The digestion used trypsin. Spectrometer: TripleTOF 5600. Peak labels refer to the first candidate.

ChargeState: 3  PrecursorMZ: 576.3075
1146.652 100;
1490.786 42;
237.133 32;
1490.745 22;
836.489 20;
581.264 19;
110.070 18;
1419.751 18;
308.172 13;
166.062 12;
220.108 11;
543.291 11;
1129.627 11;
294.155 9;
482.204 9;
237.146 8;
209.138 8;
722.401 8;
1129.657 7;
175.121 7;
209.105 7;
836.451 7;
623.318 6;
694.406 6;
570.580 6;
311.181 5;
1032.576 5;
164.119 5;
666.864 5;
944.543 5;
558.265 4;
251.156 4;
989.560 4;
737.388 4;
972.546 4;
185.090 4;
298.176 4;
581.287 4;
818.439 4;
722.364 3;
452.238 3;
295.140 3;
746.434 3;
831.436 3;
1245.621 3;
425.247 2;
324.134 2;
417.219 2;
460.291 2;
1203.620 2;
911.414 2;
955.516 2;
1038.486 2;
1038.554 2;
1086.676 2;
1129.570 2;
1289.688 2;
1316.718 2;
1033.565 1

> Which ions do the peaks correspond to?
y1 175.121 | y3 425.247 | y7 836.489 | y10 1146.652 | y12++ 666.864 | y13 1419.751 | y14 1490.786 | y15+++ 543.291 | b2 237.133 | b3 308.172 | b6 581.264 | b12 1203.620 | y5-NH3++ 311.181 | y6-NH3 722.401 | y7-H2O 818.439 | y9-NH3 1032.576 | y10-NH3 1129.627 | y14-NH3++ 737.388 | a2 209.138 | internal HA 209.105 | internal HL 251.156 | internal PGRPTN 623.318 | imm. H 110.070 | y9-NH3 iso1 1033.565

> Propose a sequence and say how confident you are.
VHASADPGRPTNVHLR, probability 99%